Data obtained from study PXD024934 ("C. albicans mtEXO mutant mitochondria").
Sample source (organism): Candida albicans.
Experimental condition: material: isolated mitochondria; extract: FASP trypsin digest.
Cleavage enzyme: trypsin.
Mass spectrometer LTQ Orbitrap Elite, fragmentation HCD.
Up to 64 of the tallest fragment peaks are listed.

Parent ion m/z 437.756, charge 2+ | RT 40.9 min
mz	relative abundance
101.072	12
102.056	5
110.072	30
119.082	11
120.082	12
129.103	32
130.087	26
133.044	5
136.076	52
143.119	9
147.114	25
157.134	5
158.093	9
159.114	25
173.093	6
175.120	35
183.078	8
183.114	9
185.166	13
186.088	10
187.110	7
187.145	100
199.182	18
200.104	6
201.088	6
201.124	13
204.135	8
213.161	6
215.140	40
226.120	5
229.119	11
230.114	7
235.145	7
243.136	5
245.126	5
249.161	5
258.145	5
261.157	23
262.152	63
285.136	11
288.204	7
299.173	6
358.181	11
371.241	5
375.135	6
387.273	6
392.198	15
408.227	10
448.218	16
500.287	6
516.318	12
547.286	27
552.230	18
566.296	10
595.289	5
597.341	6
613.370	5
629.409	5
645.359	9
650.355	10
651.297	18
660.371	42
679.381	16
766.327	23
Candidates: {"TLLVADSR": 0.99}
Modified residues: none | Bond coverage: 5 of 7 | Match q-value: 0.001 | Precursor neutral mass: 873.497 Da
Assigned peaks: 158.09 [y1-NH3] | 175.12 [y1] | 187.15 [a2] | 215.14 [b2] | 245.13 [y2-NH3] | 262.15 [y2] | 448.22 [y4] | 547.29 [y5] | 660.37 [y6]